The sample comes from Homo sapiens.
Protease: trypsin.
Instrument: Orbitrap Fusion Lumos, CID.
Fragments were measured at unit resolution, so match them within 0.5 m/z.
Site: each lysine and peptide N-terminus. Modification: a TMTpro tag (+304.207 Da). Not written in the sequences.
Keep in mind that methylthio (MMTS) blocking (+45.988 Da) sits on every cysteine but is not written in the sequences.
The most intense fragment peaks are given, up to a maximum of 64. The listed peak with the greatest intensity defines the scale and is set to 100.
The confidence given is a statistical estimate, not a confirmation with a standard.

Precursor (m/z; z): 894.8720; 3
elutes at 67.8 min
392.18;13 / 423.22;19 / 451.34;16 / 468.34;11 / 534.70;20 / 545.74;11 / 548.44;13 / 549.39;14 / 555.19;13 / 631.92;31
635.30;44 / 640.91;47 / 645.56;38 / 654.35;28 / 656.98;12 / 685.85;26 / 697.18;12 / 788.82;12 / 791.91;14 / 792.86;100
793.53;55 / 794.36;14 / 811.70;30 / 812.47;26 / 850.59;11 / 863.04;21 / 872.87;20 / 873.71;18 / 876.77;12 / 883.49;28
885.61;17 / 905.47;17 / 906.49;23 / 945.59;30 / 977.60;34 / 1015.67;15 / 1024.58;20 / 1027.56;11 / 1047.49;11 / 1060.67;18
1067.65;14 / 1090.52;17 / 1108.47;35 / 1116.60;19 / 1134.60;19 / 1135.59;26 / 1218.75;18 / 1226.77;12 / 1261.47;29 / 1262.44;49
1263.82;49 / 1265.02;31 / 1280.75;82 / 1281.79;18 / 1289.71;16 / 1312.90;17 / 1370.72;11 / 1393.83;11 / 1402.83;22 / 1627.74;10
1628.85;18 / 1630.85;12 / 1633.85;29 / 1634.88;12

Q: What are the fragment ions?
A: 451.34 y1 +K, 1280.75 y6, 1393.83 y7 +L, 392.18 b1 +S, 977.60 b7, 1090.52 b8 +I, 545.74 b8^2, 1218.75 b9 +Q, 1289.71 b10 +A, 645.56 b10^2, 1402.83 b11 +L, 1024.58 b14^2 +PDK, 1116.60 b16^2 +GQ, 1281.79 y6 isotope

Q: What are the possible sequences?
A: STLASVNIQALPDKGQK, 99%